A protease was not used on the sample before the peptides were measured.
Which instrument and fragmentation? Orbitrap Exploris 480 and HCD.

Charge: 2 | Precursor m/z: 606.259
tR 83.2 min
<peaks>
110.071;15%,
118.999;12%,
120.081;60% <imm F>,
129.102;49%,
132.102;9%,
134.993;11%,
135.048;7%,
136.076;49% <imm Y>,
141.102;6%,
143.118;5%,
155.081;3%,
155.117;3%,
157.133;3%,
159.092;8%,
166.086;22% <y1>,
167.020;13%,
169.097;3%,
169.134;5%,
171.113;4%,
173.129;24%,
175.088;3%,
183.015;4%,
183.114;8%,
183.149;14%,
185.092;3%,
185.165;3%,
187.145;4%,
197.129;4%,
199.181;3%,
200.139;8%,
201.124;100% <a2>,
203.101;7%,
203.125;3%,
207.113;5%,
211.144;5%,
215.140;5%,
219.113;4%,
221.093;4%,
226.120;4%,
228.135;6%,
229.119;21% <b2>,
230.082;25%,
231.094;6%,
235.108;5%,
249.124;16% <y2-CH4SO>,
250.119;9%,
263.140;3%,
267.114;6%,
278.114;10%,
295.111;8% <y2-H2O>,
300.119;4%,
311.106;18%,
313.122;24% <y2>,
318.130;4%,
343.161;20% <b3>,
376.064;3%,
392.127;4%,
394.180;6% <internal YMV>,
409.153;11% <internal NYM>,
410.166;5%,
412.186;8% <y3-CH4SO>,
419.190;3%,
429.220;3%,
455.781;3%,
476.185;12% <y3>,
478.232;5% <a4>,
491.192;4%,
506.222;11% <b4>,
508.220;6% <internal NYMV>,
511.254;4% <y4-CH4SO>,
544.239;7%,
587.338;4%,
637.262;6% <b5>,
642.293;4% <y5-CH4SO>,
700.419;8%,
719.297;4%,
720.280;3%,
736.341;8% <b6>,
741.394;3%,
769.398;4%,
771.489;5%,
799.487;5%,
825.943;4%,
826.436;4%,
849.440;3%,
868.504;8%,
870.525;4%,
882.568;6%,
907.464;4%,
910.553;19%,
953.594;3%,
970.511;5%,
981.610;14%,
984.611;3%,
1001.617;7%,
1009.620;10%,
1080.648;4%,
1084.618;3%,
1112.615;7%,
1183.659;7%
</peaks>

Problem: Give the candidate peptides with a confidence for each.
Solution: DLNYMVYM[Oxidation]F (0.99)